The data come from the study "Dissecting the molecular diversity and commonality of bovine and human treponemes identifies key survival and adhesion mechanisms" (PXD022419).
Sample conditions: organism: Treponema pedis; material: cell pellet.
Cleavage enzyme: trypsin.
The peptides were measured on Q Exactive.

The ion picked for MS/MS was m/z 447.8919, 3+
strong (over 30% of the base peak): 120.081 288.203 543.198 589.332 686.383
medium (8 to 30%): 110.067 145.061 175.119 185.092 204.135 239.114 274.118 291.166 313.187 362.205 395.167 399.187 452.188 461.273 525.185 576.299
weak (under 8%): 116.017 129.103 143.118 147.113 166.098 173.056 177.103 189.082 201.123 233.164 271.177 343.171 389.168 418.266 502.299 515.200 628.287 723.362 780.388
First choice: HTSC[Carbamidomethyl]GIPSVDIR [0.99]
Modifications: carbamidomethylation on C4; Formula: C55H92N18O19S; Error: +2.4 ppm; Explained intensity: 52%; Bond coverage: 7 of 11; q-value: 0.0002; Neutral mass: 1340.654 Da; Residues the ladder does not order: H1-T2, S3-G5, V9-D10
Matched peaks:
mz,ion
175.119,y1
185.092,internal PS
239.114,b2
271.177,y2-NH3
288.203,y2
399.187,internal PSVD
502.299,y4
515.200,a5
525.185,b5-H2O
543.198,b5
589.332,y5
686.383,y6